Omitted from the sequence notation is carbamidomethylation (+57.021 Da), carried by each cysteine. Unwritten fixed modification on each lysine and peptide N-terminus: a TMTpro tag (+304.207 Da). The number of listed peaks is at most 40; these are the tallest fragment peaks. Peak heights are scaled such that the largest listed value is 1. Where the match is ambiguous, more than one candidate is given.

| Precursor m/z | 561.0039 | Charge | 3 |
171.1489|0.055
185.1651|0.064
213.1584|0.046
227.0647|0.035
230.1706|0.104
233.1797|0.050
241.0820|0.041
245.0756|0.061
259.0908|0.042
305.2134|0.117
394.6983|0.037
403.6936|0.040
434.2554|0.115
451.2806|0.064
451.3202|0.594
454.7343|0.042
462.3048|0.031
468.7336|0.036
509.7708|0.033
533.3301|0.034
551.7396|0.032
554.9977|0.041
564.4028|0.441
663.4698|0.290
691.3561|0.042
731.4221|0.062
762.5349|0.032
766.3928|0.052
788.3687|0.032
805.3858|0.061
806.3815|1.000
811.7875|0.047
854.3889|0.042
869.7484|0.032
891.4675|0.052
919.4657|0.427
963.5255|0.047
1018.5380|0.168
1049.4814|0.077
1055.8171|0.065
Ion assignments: 451.3202 -> y1 +K; 564.4028 -> y2 +L; 663.4698 -> y3 +V; 762.5349 -> y4 +V; 434.2554 -> b1 +E; 691.3561 -> b3 +QE; 806.3815 -> b4 +D; 919.4657 -> b5 +I; 1018.5380 -> b6 +V; 788.3687 -> b4-H2O; 891.4675 -> a5; 554.9977 -> parent-H2O+++; 185.1651 -> int. IV-CO; 213.1584 -> int. IV; 227.0647 -> int. ED-H2O; 245.0756 -> int. ED; 305.2134 -> whole tag
Candidates, best first: {"EQEDIVVLK": "confident, 99%"}
Modifications: only the fixed ones; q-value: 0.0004; Protein: Intersectin-1 (ITSN1, Q15811); Location: 464-472; Species: Homo sapiens; Precursor neutral mass: 1679.990 Da

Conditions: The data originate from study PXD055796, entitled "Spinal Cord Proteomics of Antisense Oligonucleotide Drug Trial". Sample species: Homo sapiens. Conditions of this sample: run type: fraction series; material: spinal cord tissue; extract: high-pH reversed-phase peptide fraction; fraction: 62. Proteins were digested with trypsin. MS instrument: Orbitrap Astral | fragmentation: HCD.